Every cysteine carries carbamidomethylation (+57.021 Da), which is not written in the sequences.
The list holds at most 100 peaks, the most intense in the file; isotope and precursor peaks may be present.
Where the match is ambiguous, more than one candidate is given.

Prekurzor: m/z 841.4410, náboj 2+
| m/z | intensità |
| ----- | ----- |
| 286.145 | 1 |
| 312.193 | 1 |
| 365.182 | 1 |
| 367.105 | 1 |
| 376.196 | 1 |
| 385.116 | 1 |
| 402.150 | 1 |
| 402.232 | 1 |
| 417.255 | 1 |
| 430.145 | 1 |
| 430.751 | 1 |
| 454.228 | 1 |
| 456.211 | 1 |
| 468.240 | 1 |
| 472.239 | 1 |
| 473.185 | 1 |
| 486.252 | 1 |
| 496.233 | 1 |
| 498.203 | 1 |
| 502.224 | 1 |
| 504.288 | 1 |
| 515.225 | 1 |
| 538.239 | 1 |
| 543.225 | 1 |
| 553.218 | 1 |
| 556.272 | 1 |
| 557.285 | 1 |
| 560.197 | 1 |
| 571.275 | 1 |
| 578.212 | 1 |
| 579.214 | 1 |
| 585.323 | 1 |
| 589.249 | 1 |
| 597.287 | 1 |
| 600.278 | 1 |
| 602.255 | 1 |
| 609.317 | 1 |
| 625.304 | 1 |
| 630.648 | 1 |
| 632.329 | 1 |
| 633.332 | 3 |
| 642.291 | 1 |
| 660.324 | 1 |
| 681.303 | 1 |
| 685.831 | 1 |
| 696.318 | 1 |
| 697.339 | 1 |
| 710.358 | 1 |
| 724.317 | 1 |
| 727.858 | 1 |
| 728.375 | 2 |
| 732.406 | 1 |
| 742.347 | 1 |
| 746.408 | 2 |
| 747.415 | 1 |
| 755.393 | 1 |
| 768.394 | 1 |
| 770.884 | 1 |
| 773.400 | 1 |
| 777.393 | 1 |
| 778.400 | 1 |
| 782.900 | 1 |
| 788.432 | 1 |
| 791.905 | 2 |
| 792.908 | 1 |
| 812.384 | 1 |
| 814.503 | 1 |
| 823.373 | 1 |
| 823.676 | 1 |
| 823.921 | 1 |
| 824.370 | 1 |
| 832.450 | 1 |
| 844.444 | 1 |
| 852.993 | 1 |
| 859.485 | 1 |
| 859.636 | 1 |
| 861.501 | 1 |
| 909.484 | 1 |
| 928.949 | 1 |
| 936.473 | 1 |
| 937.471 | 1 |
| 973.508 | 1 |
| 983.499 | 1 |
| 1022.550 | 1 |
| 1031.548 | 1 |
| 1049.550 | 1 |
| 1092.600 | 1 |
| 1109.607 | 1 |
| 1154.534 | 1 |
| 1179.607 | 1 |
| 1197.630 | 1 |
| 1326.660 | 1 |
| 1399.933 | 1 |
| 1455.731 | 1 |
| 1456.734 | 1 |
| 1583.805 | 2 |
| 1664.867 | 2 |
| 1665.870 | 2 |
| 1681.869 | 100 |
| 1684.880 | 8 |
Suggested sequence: VKEESSYLLESNRK (0.60)
Observed mass: 1680.867 Da
Ions assigned: 417.26: y3, 468.24: b4-H2O, 486.25: b4, 504.29: y4, 556.27: b5-NH3, 632.33: a6, 633.33: y5, 660.32: b6, 727.86: y12^2, 746.41: y6, 747.42: y6 iso1, 768.39: b13^2, 782.90: y13-H2O^2, 791.91: y13^2, 823.37: b7, 824.37: b7 iso1, 832.45: precursor-H2O^2, 859.49: y7, 936.47: b8, 1022.55: y8, 1031.55: b9-H2O, 1049.55: b9, 1109.61: y9, 1179.61: y10-NH3, 1681.87: precursor

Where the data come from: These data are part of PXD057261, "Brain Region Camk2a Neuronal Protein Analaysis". This one is from Mus musculus. Camk2a+ excitatory neurons in mice were labelled in vivo with a cell-type-specific BONCAT tool (mutant PheRS expressed under Camk2a-Cre), brain regions were dissected, and labelled nascent proteins were enriched and analysed by LC-MS. These runs compare cortex from a BONCAT transgenic mouse with a wild-type background control to identify labelled neuronal proteins. Conditions of this sample: extract: BONCAT-labelled protein enrichment (DBCO beads). Peptides were produced with trypsin as the protease. The instrument was timsTOF Pro.